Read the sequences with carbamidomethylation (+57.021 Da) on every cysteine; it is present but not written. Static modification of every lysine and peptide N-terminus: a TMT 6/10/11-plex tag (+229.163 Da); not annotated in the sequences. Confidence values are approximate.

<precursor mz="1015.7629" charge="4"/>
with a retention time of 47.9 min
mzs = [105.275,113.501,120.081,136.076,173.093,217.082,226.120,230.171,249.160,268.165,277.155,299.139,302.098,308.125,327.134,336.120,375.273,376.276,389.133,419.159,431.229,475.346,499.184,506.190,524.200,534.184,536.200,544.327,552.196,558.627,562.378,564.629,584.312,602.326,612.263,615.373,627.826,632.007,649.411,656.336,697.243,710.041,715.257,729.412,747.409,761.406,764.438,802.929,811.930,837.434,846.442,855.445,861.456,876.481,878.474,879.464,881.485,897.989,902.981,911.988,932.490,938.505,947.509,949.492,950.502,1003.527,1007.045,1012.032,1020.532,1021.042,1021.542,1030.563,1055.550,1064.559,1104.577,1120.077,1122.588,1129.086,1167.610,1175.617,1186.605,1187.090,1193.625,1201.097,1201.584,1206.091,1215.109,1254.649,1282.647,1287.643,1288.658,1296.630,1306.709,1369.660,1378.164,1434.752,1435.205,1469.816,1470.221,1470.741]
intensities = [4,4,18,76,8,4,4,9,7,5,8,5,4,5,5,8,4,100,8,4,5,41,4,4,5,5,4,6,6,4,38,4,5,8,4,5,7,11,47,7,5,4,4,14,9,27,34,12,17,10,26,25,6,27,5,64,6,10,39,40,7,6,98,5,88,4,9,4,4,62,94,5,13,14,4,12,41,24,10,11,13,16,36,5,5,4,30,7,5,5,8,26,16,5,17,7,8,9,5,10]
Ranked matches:
1. TNVANFPGHSGPITSIAFSENGYYLATAADDSSVK (confidence 99%)
Chemical formula: C175[13C]8H277N43[15N]2O59 | Calculated mass: 4059.0267 Da | Error: -1.0 ppm | Intensity explained: 80% | Cleavages seen: 27 of 34 | Protein match: Pre-mRNA-processing factor 19 (Prpf19, Q9JMJ4) | Neutral mass: 4059.022 Da
Explained peaks:
mz,ion
376.276,y1
475.346,y2
562.378,y3
649.411,y4
764.438,y5
879.464,y6
950.502,y7
1021.542,y8
1122.588,y9
1193.625,y10
1306.709,y11
544.327,b3
615.373,b4
729.412,b5
876.481,b6
1030.563,b8
1167.610,b9
584.312,b9^2
1254.649,b10
627.826,b10^2
656.336,b11^2
761.406,b13^2
811.930,b14^2
855.445,b15^2
911.988,b16^2
947.509,b17^2
1021.042,b18^2
1064.559,b19^2
1129.086,b20^2
747.409,y5-17
861.456,y6-18
431.229,y6-18^2
932.490,y7-18
1003.527,y8-18
1104.577,y9-18
1175.617,y10-18
802.929,b14-18^2
846.442,b15-18^2
902.981,b16-18^2
938.505,b17-18^2
1012.032,b18-18^2
1055.550,b19-18^2
1120.077,b20-18^2
1206.091,b22-17^2
173.093,int AT
217.082,int SE
249.160,int YL-28
268.165,int GPI
277.155,int YL
299.139,int YY-28
302.098,int ADD
327.134,int YY
389.133,int ADDS
120.081,F immonium
136.076,Y immonium
230.171,cleaved tag

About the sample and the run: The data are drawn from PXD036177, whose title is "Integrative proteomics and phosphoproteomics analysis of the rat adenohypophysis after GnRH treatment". The sample was taken from Rattus norvegicus. Experimental condition: material: adenohypophysis; multiplexed conditions: negative control and GnRH (gonadorelin) treated. The protease here was trypsin. How were the spectra acquired? On Q Exactive HF, using HCD.